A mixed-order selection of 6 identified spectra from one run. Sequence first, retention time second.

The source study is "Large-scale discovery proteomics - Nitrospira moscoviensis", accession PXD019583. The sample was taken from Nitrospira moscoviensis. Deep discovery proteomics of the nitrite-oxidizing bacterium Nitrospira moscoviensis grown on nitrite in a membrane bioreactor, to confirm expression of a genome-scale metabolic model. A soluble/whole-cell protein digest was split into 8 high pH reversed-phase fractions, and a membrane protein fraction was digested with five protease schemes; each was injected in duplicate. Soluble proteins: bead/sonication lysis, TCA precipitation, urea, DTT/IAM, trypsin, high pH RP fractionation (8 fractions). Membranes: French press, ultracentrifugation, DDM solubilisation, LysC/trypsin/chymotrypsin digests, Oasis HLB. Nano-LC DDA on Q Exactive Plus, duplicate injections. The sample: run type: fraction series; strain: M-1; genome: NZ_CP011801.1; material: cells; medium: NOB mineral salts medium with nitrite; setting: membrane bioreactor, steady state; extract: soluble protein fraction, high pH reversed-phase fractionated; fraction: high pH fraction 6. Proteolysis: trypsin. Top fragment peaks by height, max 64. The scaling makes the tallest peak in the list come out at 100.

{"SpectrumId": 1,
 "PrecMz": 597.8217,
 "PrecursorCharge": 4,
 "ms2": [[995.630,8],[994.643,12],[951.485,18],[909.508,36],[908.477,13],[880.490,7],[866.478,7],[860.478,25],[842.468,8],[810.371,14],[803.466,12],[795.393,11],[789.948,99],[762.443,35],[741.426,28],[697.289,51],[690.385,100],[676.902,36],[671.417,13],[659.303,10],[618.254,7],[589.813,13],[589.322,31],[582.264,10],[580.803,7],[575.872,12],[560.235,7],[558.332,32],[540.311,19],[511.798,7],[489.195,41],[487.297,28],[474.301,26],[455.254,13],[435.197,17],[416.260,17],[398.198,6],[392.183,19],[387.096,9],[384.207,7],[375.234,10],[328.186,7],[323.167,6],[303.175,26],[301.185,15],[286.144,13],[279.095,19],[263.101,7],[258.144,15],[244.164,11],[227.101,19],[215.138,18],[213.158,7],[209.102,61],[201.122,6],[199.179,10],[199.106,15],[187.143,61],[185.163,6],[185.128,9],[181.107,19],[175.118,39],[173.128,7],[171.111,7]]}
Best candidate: HAPEFDLPESDRPILLAAIGAR
Estimated probability: 0.99
Ions assigned: y1 (175.118), y3 (303.175), y4 (416.260), y5 (487.297), y6 (558.332), y7 (671.417), y10 (994.643), y11++ (575.872), y13++ (676.902), y14++ (741.426), y15++ (789.948), b2 (209.102), b4 (435.197), b5 (582.264), b6 (697.289), b7 (810.371), b17++ (951.485), a2 (181.107), int(IG) (171.111), int(LA) (185.128), int(PE-CO) (199.106), int(PE) (227.101), int(FD) (263.101), int(PEFD) (489.195)
Eluted at 84.0 min

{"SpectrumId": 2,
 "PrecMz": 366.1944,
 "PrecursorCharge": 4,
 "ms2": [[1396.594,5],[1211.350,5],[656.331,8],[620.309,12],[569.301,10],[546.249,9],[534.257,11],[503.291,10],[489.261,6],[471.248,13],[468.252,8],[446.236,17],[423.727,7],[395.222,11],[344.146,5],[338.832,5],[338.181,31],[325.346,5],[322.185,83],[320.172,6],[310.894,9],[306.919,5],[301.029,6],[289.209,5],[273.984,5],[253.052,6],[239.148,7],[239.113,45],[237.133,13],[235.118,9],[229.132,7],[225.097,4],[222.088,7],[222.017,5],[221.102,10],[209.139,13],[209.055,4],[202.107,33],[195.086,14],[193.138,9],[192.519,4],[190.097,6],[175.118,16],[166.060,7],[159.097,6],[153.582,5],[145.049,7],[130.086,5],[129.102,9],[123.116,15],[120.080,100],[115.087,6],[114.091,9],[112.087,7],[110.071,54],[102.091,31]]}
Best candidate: THVFSTVRPDFR
Estimated probability: 0.99
Ions assigned: y1 (175.118), y2 (322.185), y6++ (395.222), y8++ (489.261), b2 (239.113), b3 (338.181), b2-H2O (221.102), b3-H2O (320.172), int(HV-CO) (209.139), int(HV) (237.133), int(VRPD) (468.252), imm(H) (110.071), imm(R-NH3) (112.087), imm(F) (120.080)
Eluted at 36.9 min

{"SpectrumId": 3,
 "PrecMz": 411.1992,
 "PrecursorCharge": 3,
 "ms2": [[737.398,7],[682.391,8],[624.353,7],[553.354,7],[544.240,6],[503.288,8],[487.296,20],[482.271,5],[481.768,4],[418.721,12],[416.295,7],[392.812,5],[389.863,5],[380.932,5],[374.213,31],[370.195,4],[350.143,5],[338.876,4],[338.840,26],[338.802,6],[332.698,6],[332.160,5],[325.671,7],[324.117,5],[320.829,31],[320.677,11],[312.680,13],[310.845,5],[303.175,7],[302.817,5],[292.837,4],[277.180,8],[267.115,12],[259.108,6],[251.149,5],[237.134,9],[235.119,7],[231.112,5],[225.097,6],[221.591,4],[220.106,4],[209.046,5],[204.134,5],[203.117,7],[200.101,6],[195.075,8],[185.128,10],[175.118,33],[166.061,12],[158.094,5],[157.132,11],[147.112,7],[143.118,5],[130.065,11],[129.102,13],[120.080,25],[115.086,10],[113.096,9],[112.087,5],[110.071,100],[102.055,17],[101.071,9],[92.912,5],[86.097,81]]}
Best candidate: M(+15.99)FTPDHLAQR
Estimated probability: 0.99
Ions assigned: y1 (175.118), y2 (303.175), y3 (374.213), y4 (487.296), y5 (624.353), y5++ (312.680), y6++ (370.195), y7++ (418.721), y1-NH3 (158.094), b2-CH4SO (231.112), b3-CH4SO (332.160), b5-CH4SO (544.240), a2 (267.115), precursor-CH4SO+++ (389.863), int(LA-CO) (157.132), int(LA) (185.128), int(AQ) (200.101), int(HL) (251.149), int(PDH) (350.143), imm(L/I) (86.097), imm(Q) (101.071), imm(H) (110.071), imm(R-NH3) (112.087), imm(F) (120.080)
Eluted at 27.2 min

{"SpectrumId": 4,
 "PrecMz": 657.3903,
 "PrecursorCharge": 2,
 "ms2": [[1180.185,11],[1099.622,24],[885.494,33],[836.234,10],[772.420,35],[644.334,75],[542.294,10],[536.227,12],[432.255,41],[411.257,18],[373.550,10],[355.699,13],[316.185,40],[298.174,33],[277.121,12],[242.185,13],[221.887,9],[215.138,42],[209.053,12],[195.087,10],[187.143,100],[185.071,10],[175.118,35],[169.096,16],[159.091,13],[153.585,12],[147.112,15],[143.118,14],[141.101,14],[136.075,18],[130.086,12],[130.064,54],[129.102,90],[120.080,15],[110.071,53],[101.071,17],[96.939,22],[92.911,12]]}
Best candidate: TITILKPDGLSR
Estimated probability: 0.99
Ions assigned: y1 (175.118), y4 (432.255), y6 (644.334), b2 (215.138), b3 (316.185), b3-H2O (298.174), b4-H2O (411.257), a2 (187.143), int(LK) (242.185)
Eluted at 44.7 min

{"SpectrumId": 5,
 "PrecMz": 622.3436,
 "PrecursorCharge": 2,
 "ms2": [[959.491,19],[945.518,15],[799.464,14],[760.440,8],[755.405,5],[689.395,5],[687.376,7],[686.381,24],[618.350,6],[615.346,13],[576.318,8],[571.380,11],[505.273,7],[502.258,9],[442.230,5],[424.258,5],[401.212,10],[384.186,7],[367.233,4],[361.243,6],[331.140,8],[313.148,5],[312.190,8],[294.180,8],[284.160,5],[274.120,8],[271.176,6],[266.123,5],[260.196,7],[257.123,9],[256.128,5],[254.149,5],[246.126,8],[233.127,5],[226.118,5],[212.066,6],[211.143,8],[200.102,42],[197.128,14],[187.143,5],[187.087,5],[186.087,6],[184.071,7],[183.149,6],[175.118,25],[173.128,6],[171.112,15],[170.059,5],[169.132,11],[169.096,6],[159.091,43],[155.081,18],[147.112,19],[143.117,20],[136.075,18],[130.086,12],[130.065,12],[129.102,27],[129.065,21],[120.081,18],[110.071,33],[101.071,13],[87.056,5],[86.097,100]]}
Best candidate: GAAVGQALANMLK
Estimated probability: 0.99
Ions assigned: y1 (147.112), y2 (260.196), y4 (505.273), y5 (576.318), y6 (689.395), y7 (760.440), y9 (945.518), b2 (129.065), b3 (200.102), y1-H2O (129.102), y1-NH3 (130.086), a2 (101.071), int(GQA) (257.123), imm(L/I) (86.097), imm(N) (87.056)
Eluted at 68.0 min

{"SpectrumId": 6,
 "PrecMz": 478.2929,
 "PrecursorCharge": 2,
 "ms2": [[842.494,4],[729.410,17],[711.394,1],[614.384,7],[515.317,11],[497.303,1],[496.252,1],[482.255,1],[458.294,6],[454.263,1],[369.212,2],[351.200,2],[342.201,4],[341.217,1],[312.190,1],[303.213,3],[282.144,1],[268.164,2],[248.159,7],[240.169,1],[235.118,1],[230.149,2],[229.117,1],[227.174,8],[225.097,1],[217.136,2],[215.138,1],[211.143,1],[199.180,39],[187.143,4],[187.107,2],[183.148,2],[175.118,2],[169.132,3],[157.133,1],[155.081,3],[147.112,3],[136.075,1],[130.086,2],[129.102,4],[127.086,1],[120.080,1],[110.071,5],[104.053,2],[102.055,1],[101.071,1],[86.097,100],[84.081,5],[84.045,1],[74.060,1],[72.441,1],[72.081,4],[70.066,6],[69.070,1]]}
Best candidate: LLDVGPLTK
Estimated probability: 0.99
Ions assigned: y1 (147.112), y2 (248.159), y4 (458.294), y5 (515.317), y6 (614.384), y7 (729.410), y8 (842.494), b2 (227.174), b3 (342.201), y1-H2O (129.102), y1-NH3 (130.086), y2-H2O (230.149), y5-H2O (497.303), y7-H2O (711.394), a2 (199.180), int(GP-CO) (127.086), int(GP) (155.081), int(PL-CO) (183.148), int(LT-CO) (187.143), int(PL) (211.143), int(LT) (215.138), int(LD) (229.117), int(GPL) (268.164), int(PLT) (312.190), int(GPLT) (369.212), imm(P) (70.066), imm(V) (72.081), imm(T) (74.060), imm(K-NH3) (84.081), imm(L/I) (86.097)
Eluted at 49.5 min